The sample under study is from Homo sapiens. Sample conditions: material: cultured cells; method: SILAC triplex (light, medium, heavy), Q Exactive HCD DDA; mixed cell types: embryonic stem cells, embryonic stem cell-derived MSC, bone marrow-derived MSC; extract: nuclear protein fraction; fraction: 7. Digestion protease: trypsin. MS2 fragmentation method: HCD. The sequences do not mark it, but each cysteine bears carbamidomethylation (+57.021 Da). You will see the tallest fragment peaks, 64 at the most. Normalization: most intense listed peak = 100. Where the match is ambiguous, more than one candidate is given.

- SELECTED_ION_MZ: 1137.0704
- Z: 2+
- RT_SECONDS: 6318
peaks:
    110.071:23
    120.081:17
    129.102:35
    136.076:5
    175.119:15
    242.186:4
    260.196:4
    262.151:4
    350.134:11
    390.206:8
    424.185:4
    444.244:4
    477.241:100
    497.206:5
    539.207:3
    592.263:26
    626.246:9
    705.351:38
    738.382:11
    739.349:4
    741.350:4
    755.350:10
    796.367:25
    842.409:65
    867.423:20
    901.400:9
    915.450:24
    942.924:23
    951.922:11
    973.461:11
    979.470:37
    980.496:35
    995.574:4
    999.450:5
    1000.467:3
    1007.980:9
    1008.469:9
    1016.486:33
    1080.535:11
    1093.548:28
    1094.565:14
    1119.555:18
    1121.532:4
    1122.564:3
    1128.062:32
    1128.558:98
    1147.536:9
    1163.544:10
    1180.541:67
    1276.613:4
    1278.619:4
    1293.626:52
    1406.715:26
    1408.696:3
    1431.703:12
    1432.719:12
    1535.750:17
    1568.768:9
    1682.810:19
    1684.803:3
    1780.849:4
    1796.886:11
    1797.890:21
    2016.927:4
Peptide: IKSDFFELLSNHHLDSQSR [0.99]
Theoretical neutral mass: 2272.1236 Da | Residues the ladder does not order: S3-D4, S10-N11
What each peak is: 477.241 -> y4+, 1128.558 -> parent-NH3++, 1180.541 -> y10+, 842.409 -> y7+, 1293.626 -> y11+, 705.351 -> y6+, 979.470 -> y8+, 980.496 -> b8+, 1016.486 -> y17++, 1128.062 -> parent-H2O++, 592.263 -> y5+, 1406.715 -> y12+, 915.450 -> y15++, 110.071 -> immonium H, 1797.890 -> b15+ M+1, 867.423 -> b7+, 1682.810 -> y14+, 1535.750 -> y13+, 120.081 -> immonium F, 175.119 -> y1+, 1431.703 -> b12+, 1796.886 -> b15+, 350.134 -> int(SDF), 1080.535 -> y18++, 738.382 -> b6+, 1568.768 -> b13+, 1007.980 -> y17-NH3++, 390.206 -> y3+, 262.151 -> y2+, 424.185 -> int(FFE), 242.186 -> b2+, 444.244 -> b4+, 1276.613 -> y11-NH3+